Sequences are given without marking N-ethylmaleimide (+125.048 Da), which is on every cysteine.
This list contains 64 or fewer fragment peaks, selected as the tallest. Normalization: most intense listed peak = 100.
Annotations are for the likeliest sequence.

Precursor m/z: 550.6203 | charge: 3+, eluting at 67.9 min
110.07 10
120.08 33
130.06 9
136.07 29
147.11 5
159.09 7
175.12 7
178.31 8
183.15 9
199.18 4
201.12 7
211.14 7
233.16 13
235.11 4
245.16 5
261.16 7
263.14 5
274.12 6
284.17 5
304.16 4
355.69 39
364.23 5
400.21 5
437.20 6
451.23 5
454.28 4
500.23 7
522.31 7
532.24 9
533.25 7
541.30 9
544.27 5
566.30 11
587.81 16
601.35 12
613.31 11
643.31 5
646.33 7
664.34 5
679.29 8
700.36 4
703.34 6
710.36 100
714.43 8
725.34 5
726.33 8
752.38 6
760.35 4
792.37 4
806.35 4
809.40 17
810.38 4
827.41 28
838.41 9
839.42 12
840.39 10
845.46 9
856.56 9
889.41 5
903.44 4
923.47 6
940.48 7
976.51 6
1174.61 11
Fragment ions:
175.12,y1
500.23,y3
613.31,y4
710.36,y5
355.69,y5^2
544.27,y8^2
1174.61,y9
587.81,y9^2
664.34,b6
827.41,b7
940.48,b8
646.33,b6-H2O
809.40,b7-H2O
810.38,b7-NH3
923.47,b8-NH3
183.15,internal PL-CO
201.12,internal LS
211.14,internal PL
110.07,immonium H
136.07,immonium Y
Rank 1: QHPLSTYIPLCPR
Reliability: secure, 99%
Competing matches: none close
Elemental formula: C75H116N20O20S; Theoretical neutral mass: 1648.8395 Da; Error: -0.3 ppm; Explained intensity: 51%; Cleavages seen: 8 of 12; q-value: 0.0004; Order taken from the database: Q1-L4, C11-P12
Probable second peptide in the scan: FSNQPTMMLFAVHK (3+, m/z 550.94): y1 147.11, b2 235.11, y2 284.17, y4 454.28, y5 601.35, y6 714.43, b7 806.35, y7 845.46, y8 976.51

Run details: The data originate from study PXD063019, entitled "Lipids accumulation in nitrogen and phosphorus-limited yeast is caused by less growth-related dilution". The study covers Yarrowia lipolytica and Rhodotorula toruloides. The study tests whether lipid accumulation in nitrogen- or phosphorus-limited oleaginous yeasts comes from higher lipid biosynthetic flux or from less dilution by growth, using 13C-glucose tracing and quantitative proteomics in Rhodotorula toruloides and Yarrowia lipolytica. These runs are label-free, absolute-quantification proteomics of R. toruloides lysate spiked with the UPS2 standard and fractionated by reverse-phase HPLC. Experimental condition: strain: IFO0880; material: cells; method: label-free data-dependent acquisition, Orbitrap Fusion Lumos. Protease for the digest: trypsin. Fragmentation = HCD.